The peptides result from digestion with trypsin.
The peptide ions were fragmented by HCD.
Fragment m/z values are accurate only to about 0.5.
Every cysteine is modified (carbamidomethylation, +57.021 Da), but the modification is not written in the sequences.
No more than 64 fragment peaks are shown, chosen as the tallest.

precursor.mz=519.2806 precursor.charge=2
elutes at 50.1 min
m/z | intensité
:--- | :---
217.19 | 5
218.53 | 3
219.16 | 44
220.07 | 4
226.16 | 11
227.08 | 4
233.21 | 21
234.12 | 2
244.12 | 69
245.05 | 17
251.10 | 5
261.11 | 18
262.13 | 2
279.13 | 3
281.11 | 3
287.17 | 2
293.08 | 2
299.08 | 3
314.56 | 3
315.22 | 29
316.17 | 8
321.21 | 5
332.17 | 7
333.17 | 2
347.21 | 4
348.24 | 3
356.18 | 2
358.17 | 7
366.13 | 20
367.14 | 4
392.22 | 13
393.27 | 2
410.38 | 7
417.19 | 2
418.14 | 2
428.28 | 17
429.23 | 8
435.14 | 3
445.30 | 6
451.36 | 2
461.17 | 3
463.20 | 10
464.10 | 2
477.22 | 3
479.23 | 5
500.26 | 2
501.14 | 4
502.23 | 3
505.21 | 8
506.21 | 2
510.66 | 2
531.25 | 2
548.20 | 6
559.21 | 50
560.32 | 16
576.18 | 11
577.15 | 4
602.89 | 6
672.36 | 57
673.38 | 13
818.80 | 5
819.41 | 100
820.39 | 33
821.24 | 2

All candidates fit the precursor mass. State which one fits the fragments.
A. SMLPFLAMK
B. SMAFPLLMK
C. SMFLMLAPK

It is C, SMFLMLAPK.

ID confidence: confident
Ion assignments:
219.16: b2
226.16: y2-H2O
244.12: y2
315.22: y3
366.13: b3
367.14: b3 13C
428.28: y4
461.17: b4-H2O
479.23: b4
559.21: y5
560.32: y5 13C
672.36: y6
673.38: y6 13C
819.41: y7
820.39: y7 13C